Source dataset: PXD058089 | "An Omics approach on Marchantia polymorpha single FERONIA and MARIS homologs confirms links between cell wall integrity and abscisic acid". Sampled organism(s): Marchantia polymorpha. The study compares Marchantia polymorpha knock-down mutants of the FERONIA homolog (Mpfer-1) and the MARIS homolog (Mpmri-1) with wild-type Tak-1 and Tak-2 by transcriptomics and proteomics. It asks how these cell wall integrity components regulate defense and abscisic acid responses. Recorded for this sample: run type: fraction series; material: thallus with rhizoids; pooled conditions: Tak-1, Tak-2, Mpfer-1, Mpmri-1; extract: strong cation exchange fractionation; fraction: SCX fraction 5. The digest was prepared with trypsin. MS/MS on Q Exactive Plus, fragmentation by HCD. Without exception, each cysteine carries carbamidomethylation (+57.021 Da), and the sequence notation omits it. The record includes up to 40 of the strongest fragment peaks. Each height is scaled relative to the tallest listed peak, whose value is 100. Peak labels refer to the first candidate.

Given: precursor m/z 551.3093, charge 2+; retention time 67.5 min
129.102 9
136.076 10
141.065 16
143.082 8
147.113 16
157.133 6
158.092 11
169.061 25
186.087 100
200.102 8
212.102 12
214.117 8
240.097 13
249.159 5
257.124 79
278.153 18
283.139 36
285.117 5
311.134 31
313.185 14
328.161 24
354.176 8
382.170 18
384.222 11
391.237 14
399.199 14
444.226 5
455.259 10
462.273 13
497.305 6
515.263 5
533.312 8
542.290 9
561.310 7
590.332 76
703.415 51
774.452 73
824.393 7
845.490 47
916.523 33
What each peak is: y1-H2O 129.102, int AA 143.082, y1 147.113, a2 158.092, b2-NH3 169.061, b2 186.087, int GAA 200.102, int AAA 214.117, b3-NH3 240.097, b3 257.124, y2 278.153, b4-NH3 311.134, int AAIG 313.185, b4 328.161, b5-NH3 382.170, y3 391.237, b5 399.199, y4 462.273, y5 533.312, y6 590.332, y7 703.415, y8 774.452, y9 845.490, y10 916.523
First choice: ANAAAIGAALMK
Estimated probability: 99%
PTMs: none
Elemental formula: C47H84N14O14S
Theoretical neutral mass: 1100.6012 Da
Bonds covered: 10 of 11
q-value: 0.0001
Protein: Serine hydroxymethyltransferase (AXG93_313s1130, A0A176VGA1)
Order taken from the database: A1-N2